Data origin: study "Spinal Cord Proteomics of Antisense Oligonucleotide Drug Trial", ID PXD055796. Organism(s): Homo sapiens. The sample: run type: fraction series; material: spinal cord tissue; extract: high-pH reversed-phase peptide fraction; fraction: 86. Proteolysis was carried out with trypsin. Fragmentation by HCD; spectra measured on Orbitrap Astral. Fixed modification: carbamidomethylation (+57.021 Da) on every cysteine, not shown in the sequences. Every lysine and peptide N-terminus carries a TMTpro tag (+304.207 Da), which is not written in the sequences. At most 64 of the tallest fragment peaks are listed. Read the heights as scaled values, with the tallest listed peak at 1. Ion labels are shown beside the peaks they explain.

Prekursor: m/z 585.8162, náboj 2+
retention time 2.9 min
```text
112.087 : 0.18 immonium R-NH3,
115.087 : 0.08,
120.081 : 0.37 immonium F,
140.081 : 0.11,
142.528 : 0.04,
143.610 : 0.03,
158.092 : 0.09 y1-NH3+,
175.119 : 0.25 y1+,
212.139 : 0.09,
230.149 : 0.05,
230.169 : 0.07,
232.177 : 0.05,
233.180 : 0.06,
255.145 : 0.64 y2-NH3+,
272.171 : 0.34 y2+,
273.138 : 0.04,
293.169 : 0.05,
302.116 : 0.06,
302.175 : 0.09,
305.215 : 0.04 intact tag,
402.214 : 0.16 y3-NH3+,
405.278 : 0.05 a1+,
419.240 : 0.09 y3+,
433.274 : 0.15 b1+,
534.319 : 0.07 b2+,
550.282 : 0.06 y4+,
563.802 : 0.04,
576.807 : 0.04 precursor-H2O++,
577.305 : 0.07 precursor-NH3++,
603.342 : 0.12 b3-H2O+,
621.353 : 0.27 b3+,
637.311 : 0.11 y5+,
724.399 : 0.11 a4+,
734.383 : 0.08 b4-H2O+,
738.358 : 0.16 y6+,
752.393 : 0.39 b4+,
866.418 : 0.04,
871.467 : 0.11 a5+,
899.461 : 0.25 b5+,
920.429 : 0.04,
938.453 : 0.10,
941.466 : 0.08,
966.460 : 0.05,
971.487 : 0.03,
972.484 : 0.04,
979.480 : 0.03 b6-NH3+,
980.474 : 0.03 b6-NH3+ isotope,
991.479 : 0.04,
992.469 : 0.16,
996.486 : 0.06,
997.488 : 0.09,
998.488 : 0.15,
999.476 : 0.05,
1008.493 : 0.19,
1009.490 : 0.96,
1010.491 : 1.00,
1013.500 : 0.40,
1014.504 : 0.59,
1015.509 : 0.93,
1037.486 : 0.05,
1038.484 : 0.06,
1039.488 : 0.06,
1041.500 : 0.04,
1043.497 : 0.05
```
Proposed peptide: QTSMFPR
Certainty: 0.99
Modifications: only the fixed ones; Molecular formula: C45[13C]7H84N12[15N]2O14S; Backbone bonds with an ion: 6 of 6